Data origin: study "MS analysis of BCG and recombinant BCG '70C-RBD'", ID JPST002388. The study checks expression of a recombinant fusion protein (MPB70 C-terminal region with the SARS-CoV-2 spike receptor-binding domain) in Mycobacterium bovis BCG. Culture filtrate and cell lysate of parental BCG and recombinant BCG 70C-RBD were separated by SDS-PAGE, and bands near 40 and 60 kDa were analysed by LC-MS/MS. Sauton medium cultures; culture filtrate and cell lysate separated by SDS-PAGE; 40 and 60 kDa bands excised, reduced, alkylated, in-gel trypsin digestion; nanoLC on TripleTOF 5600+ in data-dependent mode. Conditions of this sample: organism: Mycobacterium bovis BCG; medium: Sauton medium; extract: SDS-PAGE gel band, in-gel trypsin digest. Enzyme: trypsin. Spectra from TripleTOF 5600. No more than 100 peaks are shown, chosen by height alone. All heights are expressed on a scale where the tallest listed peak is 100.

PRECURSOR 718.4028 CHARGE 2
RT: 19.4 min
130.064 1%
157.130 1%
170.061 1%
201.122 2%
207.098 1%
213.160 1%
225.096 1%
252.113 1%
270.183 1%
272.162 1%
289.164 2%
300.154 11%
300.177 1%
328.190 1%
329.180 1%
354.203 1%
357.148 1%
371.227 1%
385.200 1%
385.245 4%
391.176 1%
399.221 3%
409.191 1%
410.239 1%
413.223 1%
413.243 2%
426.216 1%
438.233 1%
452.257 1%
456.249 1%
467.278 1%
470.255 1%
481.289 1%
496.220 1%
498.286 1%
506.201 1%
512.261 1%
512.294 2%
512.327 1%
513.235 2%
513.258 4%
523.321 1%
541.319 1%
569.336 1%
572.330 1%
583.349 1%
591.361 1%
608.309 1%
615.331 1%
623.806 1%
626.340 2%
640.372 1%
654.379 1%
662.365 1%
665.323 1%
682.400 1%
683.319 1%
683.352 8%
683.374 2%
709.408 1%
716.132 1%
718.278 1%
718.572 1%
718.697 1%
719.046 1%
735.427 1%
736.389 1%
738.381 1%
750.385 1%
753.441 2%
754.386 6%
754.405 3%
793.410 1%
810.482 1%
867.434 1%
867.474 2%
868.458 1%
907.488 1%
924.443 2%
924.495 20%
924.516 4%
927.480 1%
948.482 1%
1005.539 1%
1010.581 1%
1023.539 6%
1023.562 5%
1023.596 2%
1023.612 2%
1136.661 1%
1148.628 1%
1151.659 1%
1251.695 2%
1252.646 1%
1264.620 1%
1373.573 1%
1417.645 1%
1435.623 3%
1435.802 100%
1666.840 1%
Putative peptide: IADIVGLAGISHNR (prob. 99%)
Mods: none
Precursor mass error: -2.3 ppm
Share of listed intensity explained: 74%
Residues whose order the peaks leave open: I1-A2, N13-R14
Explained peaks: 1435.802 parent, 924.495 y9, 300.154 b3, 683.352 y6, 754.386 y7, 1023.562 y10, 513.258 y4, 385.245 a4, 399.221 internal ADIV, 413.243 b4, 867.474 y8, 1251.695 y12, 753.441 b8, 626.340 y5, 512.294 b5, 289.164 y2, 907.488 y9-NH3, 569.336 b6, 426.216 y3, 385.200 internal DIVG, 409.191 y3-NH3, 682.400 b7, 270.183 internal IVG, 496.220 y4-NH3, 709.408 parent-H2O²⁺, 810.482 b9, 1005.539 y10-H2O, 329.180 internal AGIS, 665.323 y6-H2O, 328.190 internal DIV, 1010.581 b11, 736.389 y7-H2O, 608.309 y5-H2O, 735.427 b8-H2O, 272.162 a3, 1136.661 y11, 157.130 a2